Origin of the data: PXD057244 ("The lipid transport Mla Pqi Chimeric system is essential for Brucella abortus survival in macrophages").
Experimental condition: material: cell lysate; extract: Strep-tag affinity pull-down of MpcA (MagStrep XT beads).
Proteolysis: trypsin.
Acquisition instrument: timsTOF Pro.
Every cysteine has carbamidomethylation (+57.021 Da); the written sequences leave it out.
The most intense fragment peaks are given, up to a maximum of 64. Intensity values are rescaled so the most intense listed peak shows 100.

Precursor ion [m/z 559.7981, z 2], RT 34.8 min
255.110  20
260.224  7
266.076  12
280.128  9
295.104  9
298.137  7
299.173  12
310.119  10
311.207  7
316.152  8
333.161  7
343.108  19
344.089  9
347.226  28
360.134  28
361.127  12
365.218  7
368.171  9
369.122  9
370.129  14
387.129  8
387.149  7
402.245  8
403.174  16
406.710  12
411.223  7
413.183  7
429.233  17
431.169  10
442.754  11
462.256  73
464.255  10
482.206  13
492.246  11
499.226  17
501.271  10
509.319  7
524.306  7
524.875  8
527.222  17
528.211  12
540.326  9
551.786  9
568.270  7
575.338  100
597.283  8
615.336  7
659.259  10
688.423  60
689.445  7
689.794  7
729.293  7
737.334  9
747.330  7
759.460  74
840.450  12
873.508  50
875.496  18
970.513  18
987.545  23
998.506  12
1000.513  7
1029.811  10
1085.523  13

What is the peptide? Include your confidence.
MNNALLDSIK [near certain, 99%]

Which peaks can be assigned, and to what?
298.137 internal-LDS-H2O | 299.173 internal-NAL | 316.152 internal-LDS | 343.108 b3-NH3 | 347.226 y3 | 360.134 b3 | 403.174 a4 | 429.233 internal-LLDS | 431.169 b4 | 462.256 y4 | 527.222 b5-NH3 | 575.338 y5 | 688.423 y6 | 759.460 y7 | 873.508 y8 | 970.513 y9-NH3 | 987.545 y9